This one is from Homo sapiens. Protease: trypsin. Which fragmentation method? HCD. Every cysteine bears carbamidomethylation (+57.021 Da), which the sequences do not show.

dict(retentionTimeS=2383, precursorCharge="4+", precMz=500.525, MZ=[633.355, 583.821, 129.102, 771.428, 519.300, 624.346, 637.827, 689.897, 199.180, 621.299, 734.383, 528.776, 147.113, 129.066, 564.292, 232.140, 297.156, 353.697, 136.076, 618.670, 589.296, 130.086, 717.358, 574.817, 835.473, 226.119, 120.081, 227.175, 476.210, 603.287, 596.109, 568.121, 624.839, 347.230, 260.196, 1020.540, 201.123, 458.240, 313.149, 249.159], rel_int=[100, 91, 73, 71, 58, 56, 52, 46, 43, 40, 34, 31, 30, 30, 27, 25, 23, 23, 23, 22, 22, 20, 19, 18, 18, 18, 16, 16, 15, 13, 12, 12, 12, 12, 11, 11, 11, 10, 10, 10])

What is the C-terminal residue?
Residue: lysine (K).

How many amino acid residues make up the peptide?
Residue count: 18.

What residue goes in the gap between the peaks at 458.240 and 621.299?
The interval measures 163.059 and matches tyrosine (Y), residue mass 163.063.

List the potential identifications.
GASNKYLVEFRAGKMSLK (0.99)

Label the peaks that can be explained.
120.08 is Imm-F | 129.07 is b2 | 129.10 is y1-H2O | 130.09 is y1-NH3 | 136.08 is Imm-Y | 147.11 is y1 | 201.12 is internal SL | 260.20 is y2 | 347.23 is y3 | 458.24 is b5 | 519.30 is y9 2+ | 574.82 is y10-H2O 2+ | 583.82 is y10 2+ | 603.29 is b6-H2O | 621.30 is b6 | 624.35 is y16 3+ | 624.84 is y11-NH3 2+ | 633.36 is y11 2+ | 689.90 is y12 2+ | 717.36 is b7-NH3 | 734.38 is b7 | 771.43 is y13 2+ | 835.47 is y14 2+

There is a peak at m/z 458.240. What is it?
The ion b5 gives the peak at m/z 458.240; it corresponds to the first 5 residues (GASNK), charge 1+.

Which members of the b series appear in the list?
b2, b5, b6 and b7.

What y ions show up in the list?
y1, y2, y3, y9, y10, y11, y12, y13, y14 and y16.

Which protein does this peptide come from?
Proteasomal ubiquitin receptor ADRM1 (ADRM1, Q16186), residues 17 to 34.